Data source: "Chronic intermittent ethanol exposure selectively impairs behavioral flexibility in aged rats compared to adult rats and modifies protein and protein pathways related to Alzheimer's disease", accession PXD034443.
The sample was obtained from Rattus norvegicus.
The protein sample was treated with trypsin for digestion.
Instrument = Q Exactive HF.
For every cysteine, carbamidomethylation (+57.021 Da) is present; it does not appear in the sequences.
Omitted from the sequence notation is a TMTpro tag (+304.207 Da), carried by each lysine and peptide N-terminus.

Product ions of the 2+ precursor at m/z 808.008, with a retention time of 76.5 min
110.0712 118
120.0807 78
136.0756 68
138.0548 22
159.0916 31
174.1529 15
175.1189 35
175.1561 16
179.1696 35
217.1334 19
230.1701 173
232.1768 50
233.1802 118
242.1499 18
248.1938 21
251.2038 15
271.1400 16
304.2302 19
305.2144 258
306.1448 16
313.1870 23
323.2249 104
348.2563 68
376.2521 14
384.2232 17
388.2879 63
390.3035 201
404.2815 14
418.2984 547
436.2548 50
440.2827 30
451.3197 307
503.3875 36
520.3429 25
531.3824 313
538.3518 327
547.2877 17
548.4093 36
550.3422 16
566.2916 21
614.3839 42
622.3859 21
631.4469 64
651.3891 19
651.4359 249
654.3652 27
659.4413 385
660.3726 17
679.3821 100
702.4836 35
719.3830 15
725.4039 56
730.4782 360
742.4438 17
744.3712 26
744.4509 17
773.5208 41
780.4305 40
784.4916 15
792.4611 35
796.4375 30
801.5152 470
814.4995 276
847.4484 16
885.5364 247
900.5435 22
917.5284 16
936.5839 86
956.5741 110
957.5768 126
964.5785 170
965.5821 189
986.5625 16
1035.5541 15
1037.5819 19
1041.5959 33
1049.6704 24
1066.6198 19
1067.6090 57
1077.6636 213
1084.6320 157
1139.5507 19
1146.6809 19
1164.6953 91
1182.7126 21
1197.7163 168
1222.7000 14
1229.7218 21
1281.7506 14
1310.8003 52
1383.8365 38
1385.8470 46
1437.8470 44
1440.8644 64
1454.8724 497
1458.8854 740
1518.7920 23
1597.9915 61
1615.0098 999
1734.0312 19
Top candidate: LLQAAYLSK
Certainty: high
Modifications: only the fixed ones | Explained intensity: 66% | From protein: Plexin-A4 (Plxna4, D3ZES7) | Protein positions: 308-316 | Species: Rattus norvegicus | Order not fixed by the main ion series: none
Marked peaks: 1615.0098 -> parent; 418.2984 -> b1; 801.5152 -> b5; 659.4413 -> b3; 730.4782 -> b4; 538.3518 -> y2; 531.3824 -> b2; 451.3197 -> y1; 814.4995 -> y4; 305.2144 -> whole tag; 651.4359 -> y3; 885.5364 -> y5; 1077.6636 -> b7; 390.3035 -> a1; 965.5821 -> b6 M+1; 964.5785 -> b6; 1197.7163 -> y8; 1084.6320 -> y7; 957.5768 -> y6 M+1; 956.5741 -> y6; 1164.6953 -> b8; 936.5839 -> a6; 136.0756 -> imm(Y); 631.4469 -> a3; 1067.6090 -> y7-NH3; 773.5208 -> a5; 503.3875 -> a2; 702.4836 -> a4; 520.3429 -> y2-H2O; 1049.6704 -> a7; 313.1870 -> LQA internal; 1066.6198 -> y7-H2O; 1146.6809 -> b8-H2O; 242.1499 -> LQ internal; 384.2232 -> LQAA internal; 271.1400 -> QAA internal; 306.1448 -> AAY internal; 784.4916 -> b5-NH3